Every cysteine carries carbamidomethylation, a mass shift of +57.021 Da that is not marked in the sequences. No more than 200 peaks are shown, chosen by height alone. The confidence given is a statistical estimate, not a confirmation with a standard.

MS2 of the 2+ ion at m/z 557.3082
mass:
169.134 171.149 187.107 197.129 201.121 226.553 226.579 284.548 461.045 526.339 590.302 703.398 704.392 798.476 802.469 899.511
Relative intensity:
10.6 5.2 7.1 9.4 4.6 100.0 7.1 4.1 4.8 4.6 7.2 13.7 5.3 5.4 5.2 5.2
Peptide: DVPVIGMINR (good)
Modifications: none
Chemical formula: C48H84N14O14S
Monoisotopic mass: 1112.6012 Da
Mass error: +0.6 ppm
Backbone bonds with an ion: 4 of 9
Precursor neutral mass: 1112.602 Da
Identified fragments: y5 at 590.302, y6 at 703.398, y7 at 802.469, y8 at 899.511, a2 at 187.107

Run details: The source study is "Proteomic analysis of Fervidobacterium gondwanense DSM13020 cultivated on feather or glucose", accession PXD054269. Sample organism: Fervidobacterium gondwanense DSM 13020. Conditions of this sample: strain: DSM 13020; genome: CP126501. Protein cleavage by trypsin. Mass spectrometer: Orbitrap Exploris 480.